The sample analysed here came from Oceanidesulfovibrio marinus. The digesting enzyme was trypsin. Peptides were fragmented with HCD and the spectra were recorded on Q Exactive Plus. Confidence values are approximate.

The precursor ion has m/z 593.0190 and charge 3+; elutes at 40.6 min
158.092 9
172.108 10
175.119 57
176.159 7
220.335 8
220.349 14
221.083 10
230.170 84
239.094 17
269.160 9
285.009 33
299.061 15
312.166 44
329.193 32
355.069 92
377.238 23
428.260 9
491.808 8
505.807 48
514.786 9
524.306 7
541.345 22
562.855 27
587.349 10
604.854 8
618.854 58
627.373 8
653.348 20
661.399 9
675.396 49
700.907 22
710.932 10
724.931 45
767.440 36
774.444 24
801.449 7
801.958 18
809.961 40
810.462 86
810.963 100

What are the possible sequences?
[TMT6plex]-FFEK[TMT6plex]PEIVPGR (prob. 0.99)

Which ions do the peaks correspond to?
y1-NH3: 158.092
y1: 175.119
intact tag: 230.170
y3-NH3: 312.166
y3: 329.193
b1: 377.238
y4: 428.260
b4++: 505.807
b2: 524.306
y5: 541.345
y8++: 562.855
b6++: 618.854
y9++: 627.373
b3: 653.348
b7++: 675.396
y10++: 700.907
b8++: 724.931
y7: 767.440

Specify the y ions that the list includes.
y1, y3, y4, y5, y7, y8, y9 and y10.